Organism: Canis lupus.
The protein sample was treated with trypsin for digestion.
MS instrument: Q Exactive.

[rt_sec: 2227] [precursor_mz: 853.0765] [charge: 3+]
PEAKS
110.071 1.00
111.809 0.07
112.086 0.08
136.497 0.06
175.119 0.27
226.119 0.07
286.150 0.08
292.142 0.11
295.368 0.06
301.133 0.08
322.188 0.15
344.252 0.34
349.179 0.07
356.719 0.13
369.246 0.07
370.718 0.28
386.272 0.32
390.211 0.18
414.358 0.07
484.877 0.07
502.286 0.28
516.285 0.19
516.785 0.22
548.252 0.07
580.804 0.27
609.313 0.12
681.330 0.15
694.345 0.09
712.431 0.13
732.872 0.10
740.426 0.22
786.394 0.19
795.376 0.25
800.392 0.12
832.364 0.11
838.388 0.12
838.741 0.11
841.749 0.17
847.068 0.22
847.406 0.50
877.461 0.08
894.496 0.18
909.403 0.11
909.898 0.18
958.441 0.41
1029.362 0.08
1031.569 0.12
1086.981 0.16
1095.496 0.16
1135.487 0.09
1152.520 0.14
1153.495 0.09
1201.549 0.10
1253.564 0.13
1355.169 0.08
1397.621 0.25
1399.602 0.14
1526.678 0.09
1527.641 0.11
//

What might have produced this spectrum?
(tmt)-RPGAEPGHEGSTGHYNQYSQR (very strong)

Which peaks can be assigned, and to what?
mz,ion
110.071,immonium H
112.086,immonium R-NH3
175.119,y1
226.119,internal PGA
286.150,y2-NH3
292.142,internal PGH
370.718,b5++
386.272,b1
390.211,y3
516.285,b8++
516.785,b8++ iso1
548.252,y8++
580.804,b9++
609.313,b10++
681.330,y5
694.345,b12-H2O++
712.431,a5
740.426,b5
795.376,y6
800.392,b14++
832.364,y14++
847.068,precursor-H2O+++
847.406,precursor-NH3+++
894.496,b7
909.403,y16++
909.898,y16++ iso1
958.441,y7
1031.569,b8
1095.496,y8
1135.487,y9-NH3
1152.520,y9
1253.564,y10
1397.621,y12
1526.678,y13

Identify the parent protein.
Fibronectin (FN1, Q28275), residues 2158 to 2178; number of other genes with the same peptide: 2.